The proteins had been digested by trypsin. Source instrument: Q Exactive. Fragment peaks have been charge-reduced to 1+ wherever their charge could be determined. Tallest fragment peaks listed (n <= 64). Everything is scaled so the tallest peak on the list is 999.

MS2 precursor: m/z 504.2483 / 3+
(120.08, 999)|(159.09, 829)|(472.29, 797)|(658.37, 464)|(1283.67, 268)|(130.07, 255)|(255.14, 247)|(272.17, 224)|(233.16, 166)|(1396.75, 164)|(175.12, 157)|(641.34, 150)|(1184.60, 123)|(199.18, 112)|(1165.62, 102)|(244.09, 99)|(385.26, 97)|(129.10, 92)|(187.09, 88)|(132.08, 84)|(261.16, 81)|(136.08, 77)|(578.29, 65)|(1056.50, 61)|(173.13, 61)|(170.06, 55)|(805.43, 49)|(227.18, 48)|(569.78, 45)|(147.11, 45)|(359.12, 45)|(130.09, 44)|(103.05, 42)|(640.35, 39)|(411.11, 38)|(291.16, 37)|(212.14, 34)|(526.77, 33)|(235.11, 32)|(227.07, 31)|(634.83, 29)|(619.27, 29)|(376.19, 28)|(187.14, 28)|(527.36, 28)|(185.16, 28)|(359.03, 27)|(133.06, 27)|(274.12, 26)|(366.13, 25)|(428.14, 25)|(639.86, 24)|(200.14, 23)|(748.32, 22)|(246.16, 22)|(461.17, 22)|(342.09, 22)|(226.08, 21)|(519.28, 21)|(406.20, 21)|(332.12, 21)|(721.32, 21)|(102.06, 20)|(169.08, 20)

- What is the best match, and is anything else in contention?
  FLDQDSFWSLPR
Certainty: 99%

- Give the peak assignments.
  175.12 is y1, 272.17 is y2, 385.26 is y3, 472.29 is y4, 658.37 is y5, 805.43 is y6, 261.16 is b2, 376.19 is b3, 619.27 is b5, 255.14 is y2-NH3, 640.35 is y5-H2O, 641.34 is y5-NH3, 233.16 is a2, 235.11 is SF internal, 244.09 is DQ internal, 274.12 is WS internal, 359.12 is DQD internal, 120.08 is F immonium, 159.09 is W immonium

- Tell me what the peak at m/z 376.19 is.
  mz=376.19; ion=b3; description=the first 3 residues (FLD), charge 1+

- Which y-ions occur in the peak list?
  y1, y2, y3, y4, y5 and y6.

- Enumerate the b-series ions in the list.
  b2, b3 and b5.

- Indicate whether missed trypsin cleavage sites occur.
  It has none.